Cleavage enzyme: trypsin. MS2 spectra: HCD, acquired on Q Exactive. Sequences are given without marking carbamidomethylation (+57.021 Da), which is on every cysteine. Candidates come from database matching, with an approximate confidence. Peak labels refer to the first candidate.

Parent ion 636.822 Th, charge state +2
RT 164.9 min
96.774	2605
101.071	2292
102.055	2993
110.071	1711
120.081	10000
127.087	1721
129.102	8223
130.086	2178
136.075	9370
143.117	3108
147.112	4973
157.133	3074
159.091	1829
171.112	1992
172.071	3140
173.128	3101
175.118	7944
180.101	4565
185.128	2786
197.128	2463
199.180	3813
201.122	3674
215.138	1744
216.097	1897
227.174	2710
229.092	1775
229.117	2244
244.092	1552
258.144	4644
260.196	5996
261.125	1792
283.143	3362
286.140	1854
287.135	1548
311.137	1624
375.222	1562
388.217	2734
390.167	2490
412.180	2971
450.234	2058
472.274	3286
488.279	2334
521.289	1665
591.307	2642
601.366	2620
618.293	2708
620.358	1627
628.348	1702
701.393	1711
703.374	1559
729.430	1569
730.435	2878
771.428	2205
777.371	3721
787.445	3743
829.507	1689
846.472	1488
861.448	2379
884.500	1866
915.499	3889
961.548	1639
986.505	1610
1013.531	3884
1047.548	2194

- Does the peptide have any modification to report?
  No modifications to list.

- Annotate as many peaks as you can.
  y1+ +R (175.118); y4+ +ALE (488.279); y5+ +L (601.366); y6+ +W (787.445); y8+ +GA (915.499); b2+ +NG (172.071); b3+ +G (229.092); y2-NH3+ (287.135); immonium E (102.055); immonium W (159.091)

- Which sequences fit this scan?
  - NGGEGAWLALER (near certain, 99%)
Looks chimeric with: IM[+15.9949]EIEGLPDLK (2+, m/z 637.34): y1+ (147.112); y2+ (260.196); b2+ (261.125); y3+ (375.222); b3+ (390.167); y4+ (472.274); y8+ (884.500)